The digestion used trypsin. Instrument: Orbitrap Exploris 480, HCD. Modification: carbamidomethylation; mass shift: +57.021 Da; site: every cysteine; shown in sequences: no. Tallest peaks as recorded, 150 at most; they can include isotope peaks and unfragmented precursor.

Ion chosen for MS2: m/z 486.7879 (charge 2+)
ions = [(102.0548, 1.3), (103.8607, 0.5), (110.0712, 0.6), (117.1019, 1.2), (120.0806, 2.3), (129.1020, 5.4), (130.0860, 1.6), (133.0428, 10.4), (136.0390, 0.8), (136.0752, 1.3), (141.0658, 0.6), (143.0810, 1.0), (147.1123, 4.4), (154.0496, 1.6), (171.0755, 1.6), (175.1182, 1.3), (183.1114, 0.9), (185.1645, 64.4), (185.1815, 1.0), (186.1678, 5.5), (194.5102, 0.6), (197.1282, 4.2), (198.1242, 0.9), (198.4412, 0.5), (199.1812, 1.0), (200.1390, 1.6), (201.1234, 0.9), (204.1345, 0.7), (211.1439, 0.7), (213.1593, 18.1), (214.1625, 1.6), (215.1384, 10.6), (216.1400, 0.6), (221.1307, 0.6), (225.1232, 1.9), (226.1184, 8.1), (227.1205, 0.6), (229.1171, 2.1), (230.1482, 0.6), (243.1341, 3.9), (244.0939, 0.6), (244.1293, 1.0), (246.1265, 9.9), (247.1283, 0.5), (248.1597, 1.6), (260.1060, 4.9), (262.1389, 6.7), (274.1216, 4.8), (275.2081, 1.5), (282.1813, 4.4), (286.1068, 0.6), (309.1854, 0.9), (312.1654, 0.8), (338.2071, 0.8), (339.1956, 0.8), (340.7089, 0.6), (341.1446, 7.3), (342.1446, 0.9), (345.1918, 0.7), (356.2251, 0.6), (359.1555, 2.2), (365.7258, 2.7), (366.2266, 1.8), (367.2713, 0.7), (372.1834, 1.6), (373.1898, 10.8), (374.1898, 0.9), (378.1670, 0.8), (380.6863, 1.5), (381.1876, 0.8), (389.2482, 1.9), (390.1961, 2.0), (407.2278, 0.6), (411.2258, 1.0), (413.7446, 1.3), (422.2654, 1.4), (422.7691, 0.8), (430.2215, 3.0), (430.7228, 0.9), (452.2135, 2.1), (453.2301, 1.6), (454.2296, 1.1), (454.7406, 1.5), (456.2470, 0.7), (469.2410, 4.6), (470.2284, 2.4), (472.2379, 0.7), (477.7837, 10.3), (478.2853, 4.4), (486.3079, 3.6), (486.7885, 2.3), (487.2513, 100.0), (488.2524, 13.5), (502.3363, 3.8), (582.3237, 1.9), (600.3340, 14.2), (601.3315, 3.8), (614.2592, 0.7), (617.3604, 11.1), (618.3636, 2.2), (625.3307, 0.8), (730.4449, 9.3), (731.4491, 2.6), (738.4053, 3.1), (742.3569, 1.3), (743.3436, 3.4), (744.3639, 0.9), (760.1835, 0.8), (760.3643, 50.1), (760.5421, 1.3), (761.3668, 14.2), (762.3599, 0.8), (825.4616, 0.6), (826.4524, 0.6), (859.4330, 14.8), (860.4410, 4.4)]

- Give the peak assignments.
  147.1123 -> y1 | 275.2081 -> y2 | 389.2482 -> y3 | 502.3363 -> y4 | 617.3604 -> y5 | 309.1854 -> y5^2 | 730.4449 -> y6 | 365.7258 -> y6^2 | 422.2654 -> y7^2 | 243.1341 -> b2 | 826.4524 -> b7 | 129.1020 -> y1-18 | 130.0860 -> y1-17 | 600.3340 -> y5-17 | 225.1232 -> b2-18 | 338.2071 -> b3-18 | 453.2301 -> b4-18 | 102.0548 -> a1 | 215.1384 -> a2 | 477.7837 -> precursor-18^2 | 486.7885 -> precursor^2 | 456.2470 -> internal IDLN | 216.1400 -> a2 iso1 | 366.2266 -> y6^2 iso1 | 422.7691 -> y7^2 iso1 | 478.2853 -> precursor-18^2 iso1 | 618.3636 -> y5 iso1 | 731.4491 -> y6 iso1

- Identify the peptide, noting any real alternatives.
  ELIDLNKK
Match confidence: 0.99
Likely co-fragmented peptide: IVCIPQDK (2+), giving 213.1593 -> b2 | 262.1389 -> y2 | 373.1898 -> b3 | 390.1961 -> y3 | 487.2513 -> y4 | 760.3643 -> y6 | 859.4330 -> y7